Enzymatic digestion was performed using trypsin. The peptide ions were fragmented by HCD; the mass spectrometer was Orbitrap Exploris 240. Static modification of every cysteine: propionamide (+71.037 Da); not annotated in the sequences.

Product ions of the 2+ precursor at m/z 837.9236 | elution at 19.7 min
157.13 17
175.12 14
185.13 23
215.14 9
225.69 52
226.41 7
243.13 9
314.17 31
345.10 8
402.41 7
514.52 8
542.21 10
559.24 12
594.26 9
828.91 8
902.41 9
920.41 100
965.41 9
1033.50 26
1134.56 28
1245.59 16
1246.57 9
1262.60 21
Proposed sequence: ALEVQTLPQTCEGSK (confidence 99%)
Calculated monoisotopic mass: 1673.8294 Da
Cleavages seen: 6 of 14
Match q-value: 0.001
Specificity: one end was not made by the enzyme
Order taken from the database: A1-L2, Q5-T6, P8-T10, C11-K15
Assignments: {"920.41": "y8", "314.17": "b3", "1033.50": "y9", "185.13": "b2", "1262.60": "y11", "157.13": "a2", "1245.59": "y11-17", "215.14": "int(TL)", "594.26": "y5", "243.13": "int(LE)"}